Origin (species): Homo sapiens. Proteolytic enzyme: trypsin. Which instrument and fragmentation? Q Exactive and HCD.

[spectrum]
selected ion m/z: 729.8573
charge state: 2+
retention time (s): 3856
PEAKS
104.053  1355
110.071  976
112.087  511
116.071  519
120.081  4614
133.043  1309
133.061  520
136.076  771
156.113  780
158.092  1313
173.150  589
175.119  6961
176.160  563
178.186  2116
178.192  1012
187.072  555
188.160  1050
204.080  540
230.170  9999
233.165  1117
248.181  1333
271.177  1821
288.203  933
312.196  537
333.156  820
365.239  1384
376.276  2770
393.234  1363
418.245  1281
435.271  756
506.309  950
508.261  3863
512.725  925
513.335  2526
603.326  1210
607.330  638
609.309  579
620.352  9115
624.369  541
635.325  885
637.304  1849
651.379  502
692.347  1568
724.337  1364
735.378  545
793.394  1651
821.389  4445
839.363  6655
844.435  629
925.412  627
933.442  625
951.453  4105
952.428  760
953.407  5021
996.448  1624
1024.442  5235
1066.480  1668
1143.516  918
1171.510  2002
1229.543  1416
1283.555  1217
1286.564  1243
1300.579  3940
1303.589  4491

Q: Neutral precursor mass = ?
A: 1457.700 Da, i.e. (m/z − 1.00728) × 2.

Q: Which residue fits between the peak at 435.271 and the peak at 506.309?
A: The gap is 71.038, which matches alanine (A), residue mass 71.037.

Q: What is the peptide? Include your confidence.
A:
- (tmt)-YDESDNAFIR (confident)

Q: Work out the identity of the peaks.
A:
y1: 175.119
y2: 288.203
y3: 435.271
y4: 506.309
y5: 620.352
y6: 735.378
y8: 951.453
y9: 1066.480
b1: 393.234
b2: 508.261
b3: 637.304
b4: 724.337
b5: 839.363
b6: 953.407
b7: 1024.442
b8: 1171.510
y1-NH3: 158.092
y2-NH3: 271.177
y3-NH3: 418.245
y5-NH3: 603.326
y8-H2O: 933.442
a1: 365.239
a3: 609.309
a6: 925.412
a7: 996.448
a8: 1143.516
int(NAF): 333.156
imm R-NH3: 112.087
imm F: 120.081
imm Y: 136.076
tag ion: 230.170

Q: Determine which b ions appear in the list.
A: b1, b2, b3, b4, b5, b6, b7 and b8.

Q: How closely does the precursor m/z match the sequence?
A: m/z (calc) = 729.8568; error = +0.7 ppm.